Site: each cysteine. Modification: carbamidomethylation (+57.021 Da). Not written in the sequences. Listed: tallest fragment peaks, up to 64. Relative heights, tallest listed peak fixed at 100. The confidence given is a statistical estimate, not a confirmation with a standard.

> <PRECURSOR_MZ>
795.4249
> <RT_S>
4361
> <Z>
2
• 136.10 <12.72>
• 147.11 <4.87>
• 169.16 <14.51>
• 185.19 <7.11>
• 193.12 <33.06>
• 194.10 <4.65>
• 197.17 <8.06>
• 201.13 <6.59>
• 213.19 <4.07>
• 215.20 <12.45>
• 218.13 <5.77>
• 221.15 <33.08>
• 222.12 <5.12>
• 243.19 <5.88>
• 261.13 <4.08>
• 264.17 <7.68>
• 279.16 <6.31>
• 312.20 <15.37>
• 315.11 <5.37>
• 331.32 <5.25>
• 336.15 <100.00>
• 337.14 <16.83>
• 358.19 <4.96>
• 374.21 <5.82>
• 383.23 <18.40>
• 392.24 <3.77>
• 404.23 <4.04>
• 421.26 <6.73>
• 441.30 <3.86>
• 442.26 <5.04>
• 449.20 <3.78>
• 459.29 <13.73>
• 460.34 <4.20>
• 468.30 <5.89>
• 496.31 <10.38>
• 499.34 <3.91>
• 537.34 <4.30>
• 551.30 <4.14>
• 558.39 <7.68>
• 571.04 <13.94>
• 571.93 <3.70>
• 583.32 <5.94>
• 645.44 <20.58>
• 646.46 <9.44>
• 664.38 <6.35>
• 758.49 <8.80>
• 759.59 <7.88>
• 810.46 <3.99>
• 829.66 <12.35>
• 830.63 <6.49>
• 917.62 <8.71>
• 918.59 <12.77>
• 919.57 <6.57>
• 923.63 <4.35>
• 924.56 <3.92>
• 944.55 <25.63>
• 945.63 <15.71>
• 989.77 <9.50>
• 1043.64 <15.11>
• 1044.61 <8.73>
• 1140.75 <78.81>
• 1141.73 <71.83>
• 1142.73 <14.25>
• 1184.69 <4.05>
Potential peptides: not identified
Measured neutral mass: 1588.835 Da

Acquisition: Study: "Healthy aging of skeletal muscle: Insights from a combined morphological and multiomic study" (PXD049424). Sample from Homo sapiens. Recorded for this sample: material: skeletal muscle biopsy; clinical group: healthy (no neuromuscular disorder); extract: whole tissue protein lysate, tryptic digest. The digesting enzyme was trypsin. Recorded with HCD fragmentation (instrument: Orbitrap Fusion Lumos). Fragments were measured at unit resolution, so match them within 0.5 m/z.